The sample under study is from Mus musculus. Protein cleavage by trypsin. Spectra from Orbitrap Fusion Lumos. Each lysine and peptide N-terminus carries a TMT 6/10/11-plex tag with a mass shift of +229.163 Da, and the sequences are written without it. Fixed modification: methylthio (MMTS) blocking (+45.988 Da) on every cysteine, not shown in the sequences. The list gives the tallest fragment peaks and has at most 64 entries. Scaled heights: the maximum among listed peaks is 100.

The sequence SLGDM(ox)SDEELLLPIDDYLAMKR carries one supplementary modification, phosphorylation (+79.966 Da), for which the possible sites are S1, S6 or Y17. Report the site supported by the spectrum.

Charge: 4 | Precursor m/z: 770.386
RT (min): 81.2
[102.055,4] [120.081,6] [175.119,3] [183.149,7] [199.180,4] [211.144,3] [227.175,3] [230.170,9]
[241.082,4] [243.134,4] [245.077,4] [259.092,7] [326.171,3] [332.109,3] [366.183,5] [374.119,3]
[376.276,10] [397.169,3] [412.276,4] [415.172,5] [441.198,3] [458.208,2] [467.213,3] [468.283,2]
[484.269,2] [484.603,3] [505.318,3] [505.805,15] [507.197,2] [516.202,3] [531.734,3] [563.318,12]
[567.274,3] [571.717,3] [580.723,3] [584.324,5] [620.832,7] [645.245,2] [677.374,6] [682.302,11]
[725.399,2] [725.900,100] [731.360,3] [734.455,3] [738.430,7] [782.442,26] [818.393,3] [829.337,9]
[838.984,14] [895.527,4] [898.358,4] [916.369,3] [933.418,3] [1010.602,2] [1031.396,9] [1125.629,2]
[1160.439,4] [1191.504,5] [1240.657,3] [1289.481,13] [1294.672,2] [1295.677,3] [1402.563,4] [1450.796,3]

Looking at b3 at 567.274, b4 at 682.302 and b5 at 829.337, the match is with S1, not with S6. Supporting ion data: y6²⁺ at 505.805, y10²⁺ at 725.900 and y11²⁺ at 782.442. Fit: S1, not Y17. So it is S1: S(ph)LGDM(ox)SDEELLLPIDDYLAMKR.

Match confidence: near certain, 99%
Peaks accounted for:
| m/z | ion |
|---|---|
| 725.900 | y10²⁺ |
| 782.442 | y11²⁺ |
| 505.805 | y6²⁺ |
| 838.984 | y12²⁺ |
| 1289.481 | b9 |
| 563.318 | y7²⁺ |
| 682.302 | b4 |
| 230.170 | whole tag |
| 1031.396 | b7 |
| 829.337 | b5 |
| 183.149 | LP-CO internal |
| 259.092 | EE internal |
| 620.832 | y8²⁺ |
| 677.374 | y9²⁺ |
| 584.324 | b4-H3PO4 |
| 1191.504 | b9-H3PO4 |
| 898.358 | b6-H2O |
| 102.055 | immonium E |
| 245.077 | DE internal |
| 241.082 | EE-H2O internal |
| 1160.439 | b8 |
| 199.180 | LL-CO internal |
| 895.527 | y13²⁺ |
| 412.276 | b2-H3PO4 |
| 243.134 | EL internal |
| 1402.563 | b10 |
| 1450.796 | y10 |
| 175.119 | y1 |
| 441.198 | PIDD internal |
| 326.171 | PID internal |
| 916.369 | b6 |
| 731.360 | b5-H3PO4 |
| 374.119 | DEE internal |
| 933.418 | b7-H3PO4 |
| 332.109 | SDE internal |
| 734.455 | y4 |
| 227.175 | LL internal |
| 1240.657 | y8 |
| 484.603 | y10³⁺+i |
| 818.393 | b6-H3PO4 |
| 567.274 | b3 |
| 397.169 | b1 |
| 211.144 | LP internal |
| 484.269 | y10³⁺ |
| 1125.629 | y7 |
| 1010.602 | y6 |